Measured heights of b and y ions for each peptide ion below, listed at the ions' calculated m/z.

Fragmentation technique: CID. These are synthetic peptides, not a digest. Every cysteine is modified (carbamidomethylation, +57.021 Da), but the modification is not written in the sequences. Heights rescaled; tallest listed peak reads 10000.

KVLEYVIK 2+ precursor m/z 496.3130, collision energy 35
147.113 (400) [y1], 228.171 (700) [b2], 260.197 (700) [y2], 261.668 (300) [y4 2+], 341.255 (200) [b3],
359.265 (200) [y3], 423.260 (800) [b7 2+], 470.297 (700) [b4], 522.329 (1801) [y4], 633.361 (300) [b5],
651.371 (1300) [y5], 732.429 (1300) [b6], 764.455 (10000) [y6], 845.513 (2100) [b7], 863.524 (7798) [y7]

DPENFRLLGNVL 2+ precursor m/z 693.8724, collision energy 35
231.170 (200) [y2], 342.130 (100) [b3], 402.235 (500) [y4], 456.173 (100) [b4], 515.319 (300) [y5],
521.769 (100) [b9 2+], 578.791 (2600) [b10 2+], 603.241 (300) [b5], 628.403 (10000) [y6], 636.359 (200) [y11 2+],
759.342 (400) [b6], 784.504 (400) [y7], 872.426 (700) [b7], 931.572 (300) [y8], 985.510 (3301) [b8],
1042.532 (400) [b9], 1045.615 (300) [y9], 1156.575 (1000) [b10]

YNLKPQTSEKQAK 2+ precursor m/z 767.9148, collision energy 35
278.114 (2100) [b2], 346.208 (400) [y3], 372.706 (200) [b6 2+], 391.198 (1300) [b3], 474.303 (500) [y4],
508.772 (400) [y9 2+], 519.293 (300) [b4], 572.820 (700) [y10 2+], 603.346 (200) [y5], 629.362 (500) [y11 2+],
659.344 (500) [b11 2+], 686.383 (400) [y12 2+], 690.378 (300) [y6], 694.862 (700) [b12 2+], 744.404 (400) [b6],
791.426 (400) [y7], 845.452 (200) [b7], 919.484 (100) [y8], 932.484 (200) [b8], 1016.537 (10000) [y9],
1061.526 (500) [b9], 1144.632 (300) [y10], 1189.621 (500) [b10], 1317.680 (100) [b11]

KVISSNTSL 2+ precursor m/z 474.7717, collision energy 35
219.134 (3467) [y2], 228.171 (800) [b2], 258.163 (667) [b5 2+], 320.182 (933) [y3], 341.255 (10000) [b3],
365.708 (667) [b7 2+], 409.224 (3601) [b8 2+], 428.287 (2000) [b4], 434.225 (1600) [y4], 515.319 (2000) [b5],
521.257 (1866) [y5], 608.289 (9600) [y6], 629.362 (1466) [b6], 721.373 (2134) [y7], 730.409 (6133) [b7],
817.441 (9868) [b8], 820.441 (400) [y8]

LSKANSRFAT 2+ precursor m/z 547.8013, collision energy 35
191.103 (100) [y2], 201.123 (400) [b2], 301.169 (300) [b6 2+], 329.218 (800) [b3], 338.171 (200) [y3],
379.219 (500) [b7 2+], 400.255 (1700) [b4], 447.743 (10000) [y8 2+], 452.754 (700) [b8 2+], 488.272 (7900) [b9 2+],
491.259 (5498) [y9 2+], 494.272 (800) [y4], 514.298 (1200) [b5], 581.304 (2000) [y5], 601.330 (200) [b6],
695.347 (3701) [y6], 757.432 (500) [b7], 766.384 (6802) [y7], 894.479 (700) [y8], 904.500 (100) [b8],
975.537 (400) [b9], 981.511 (100) [y9]

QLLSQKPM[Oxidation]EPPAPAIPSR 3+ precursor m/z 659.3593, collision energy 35
242.150 (337) [b2], 320.692 (1236) [y6 2+], 355.234 (450) [b3], 359.204 (1124) [y3], 404.737 (337) [y8 2+],
453.264 (10000) [y9 2+], 472.288 (337) [y4], 517.785 (225) [y10 2+], 536.279 (225) [b9 2+], 543.325 (337) [y5],
570.325 (225) [b5], 584.805 (337) [b10 2+], 633.332 (1124) [b11 2+], 640.378 (5732) [y6], 703.877 (2360) [y13 2+],
711.415 (450) [y7], 717.376 (450) [b13 2+], 767.906 (899) [y14 2+], 808.468 (1798) [y8], 809.437 (899) [b15 2+],
811.422 (4495) [y15 2+], 867.964 (6855) [y16 2+], 905.520 (1349) [y9], 924.506 (112) [y17 2+], 1071.550 (562) [b9]

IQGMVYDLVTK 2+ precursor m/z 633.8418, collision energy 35
242.150 (1600) [b2], 248.160 (200) [y2], 299.171 (700) [b3], 347.229 (200) [y3], 430.212 (500) [b4],
460.313 (400) [y4], 529.280 (700) [b5], 575.340 (500) [y5], 577.300 (1000) [y10 2+], 738.403 (2600) [y6],
807.371 (300) [b7], 837.472 (2500) [y7], 968.512 (500) [y8], 1019.523 (200) [b9], 1025.534 (10000) [y9],
1120.571 (100) [b10], 1153.592 (200) [y10]

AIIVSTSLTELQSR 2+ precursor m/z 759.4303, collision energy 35
262.151 (2400) [y2], 298.213 (1700) [b3], 390.210 (3899) [y3], 397.281 (1801) [b4], 467.254 (200) [y8 2+],
484.313 (1000) [b5], 503.294 (6602) [y4], 561.293 (200) [y10 2+], 585.361 (800) [b6], 610.828 (800) [y11 2+],
632.336 (6299) [y5], 667.370 (2400) [y12 2+], 672.393 (1200) [b7], 723.912 (300) [y13 2+], 733.384 (10000) [y6],
785.477 (1600) [b8], 846.468 (4399) [y7], 886.524 (2800) [b9], 933.500 (4500) [y8], 1015.567 (2200) [b10],
1034.548 (2800) [y9], 1121.580 (5801) [y10], 1128.651 (3999) [b11], 1220.648 (2200) [y11], 1256.710 (3201) [b12],
1333.732 (400) [y12], 1343.742 (900) [b13]